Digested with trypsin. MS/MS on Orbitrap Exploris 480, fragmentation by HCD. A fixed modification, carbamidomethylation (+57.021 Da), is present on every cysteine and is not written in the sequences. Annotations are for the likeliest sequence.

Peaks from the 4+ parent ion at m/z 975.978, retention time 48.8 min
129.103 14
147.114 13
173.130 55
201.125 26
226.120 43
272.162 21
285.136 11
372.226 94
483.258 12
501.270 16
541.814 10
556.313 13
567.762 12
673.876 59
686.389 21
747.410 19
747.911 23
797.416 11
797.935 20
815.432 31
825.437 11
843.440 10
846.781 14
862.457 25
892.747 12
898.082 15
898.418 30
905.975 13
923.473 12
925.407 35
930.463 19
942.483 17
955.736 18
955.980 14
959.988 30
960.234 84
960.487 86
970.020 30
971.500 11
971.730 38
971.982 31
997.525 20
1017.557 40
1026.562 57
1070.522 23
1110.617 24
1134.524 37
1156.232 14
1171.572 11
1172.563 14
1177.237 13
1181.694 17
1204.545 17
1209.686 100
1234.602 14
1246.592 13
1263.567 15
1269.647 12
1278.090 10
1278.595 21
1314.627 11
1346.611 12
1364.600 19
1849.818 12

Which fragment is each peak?
- y1 +K, 147.114
- y3 +PQ, 372.226
- y4 +E, 501.270
- y6 +GK, 686.389
- y7 +E, 815.432
- y8 +D, 930.463
- y10 +GM(ox), 1134.524
- y10++, 567.762
- y11 +E, 1263.567
- y12 +T, 1364.600
- y16, 1849.818
- y16++, 925.407
- y22++, 1278.090
- y23+++ +H, 898.082
- b2 +SI, 201.125
- b3 +A, 272.162
- b9, 997.525
- b10 +L, 1110.617
- b11 +V, 1209.686
- b12++ +H, 673.876
- b13++ +F, 747.410
- b14++ +T, 797.935
- b15++ +E, 862.457
- b16++ +S, 905.975
- b17++ +K, 970.020
- b18++ +L, 1026.562
- b31+++, 1177.237
- y1-H2O, 129.103
- y4-H2O, 483.258
- y7-H2O, 797.416
- y10-CH4SO, 1070.522
- b18-H2O++, 1017.557
- a2, 173.130
- a11, 1181.694
- precursor-CH4SO++++, 959.988
- precursor-NH3++++, 971.730
- internal PQ, 226.120
- internal HF, 285.136
- b13++ M+1, 747.911
- y23+++ M+1, 898.418
- precursor-CH4SO++++ M+1, 960.234
- precursor-CH4SO++++ M+2, 960.487
- precursor-NH3++++ M+1, 971.982
- y22++ M+1, 1278.595

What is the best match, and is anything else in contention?
SIAIMRPNNLVHFTESKLPQMETEGM(ox)DEGKEPQK
Conf.: secure, 99%

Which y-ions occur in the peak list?
y1, y3, y4, y6, y7, y8, y10, y11, y12, y16, y22 and y23.

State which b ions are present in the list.
b2, b3, b9, b10, b11, b12, b13, b14, b15, b16, b17, b18 and b31.